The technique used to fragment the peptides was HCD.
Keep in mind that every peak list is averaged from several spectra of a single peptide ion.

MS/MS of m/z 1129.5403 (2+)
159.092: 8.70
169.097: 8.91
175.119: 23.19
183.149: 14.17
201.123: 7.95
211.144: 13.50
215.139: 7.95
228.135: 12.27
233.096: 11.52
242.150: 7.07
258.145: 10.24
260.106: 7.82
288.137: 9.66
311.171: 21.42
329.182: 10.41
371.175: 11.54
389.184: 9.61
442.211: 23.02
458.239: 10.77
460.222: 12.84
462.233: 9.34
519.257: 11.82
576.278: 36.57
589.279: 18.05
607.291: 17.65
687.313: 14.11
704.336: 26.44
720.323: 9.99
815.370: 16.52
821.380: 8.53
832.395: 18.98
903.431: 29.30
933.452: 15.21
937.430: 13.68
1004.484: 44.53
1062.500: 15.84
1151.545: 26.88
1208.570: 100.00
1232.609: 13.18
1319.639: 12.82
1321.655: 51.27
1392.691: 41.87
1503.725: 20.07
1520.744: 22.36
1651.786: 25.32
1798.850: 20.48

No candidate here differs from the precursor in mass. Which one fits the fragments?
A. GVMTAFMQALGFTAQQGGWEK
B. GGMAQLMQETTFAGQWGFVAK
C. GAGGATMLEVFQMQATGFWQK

The peptide is GVMTAFMQALGFTAQQGGWEK (A). The b and y ions that match come to 19 for A, 0 for B and 0 for C.

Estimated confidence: 0.99
Interpreted peaks: 159.092 -> imm W, 233.096 -> MT internal, 242.150 -> ALG internal, 258.145 -> y2-H2O+, 260.106 -> MQ internal, 288.137 -> b3+, 371.175 -> b4-H2O+, 389.184 -> b4+, 442.211 -> b5-H2O+, 460.222 -> b5+, 462.233 -> y3+, 519.257 -> y4+, 576.278 -> y5+, 589.279 -> b6-H2O+, 607.291 -> b6+, 687.313 -> y6-NH3+, 704.336 -> y6+, 720.323 -> b7-H2O+, 815.370 -> y7-NH3+, 832.395 -> y7+, 903.431 -> y8+, 937.430 -> b9+, 1004.484 -> y9+, 1151.545 -> y10+, 1208.570 -> y11+, 1321.655 -> y12+, 1392.691 -> y13+, 1503.725 -> y14-NH3+, 1520.744 -> y14+, 1651.786 -> y15+, 1798.850 -> y16+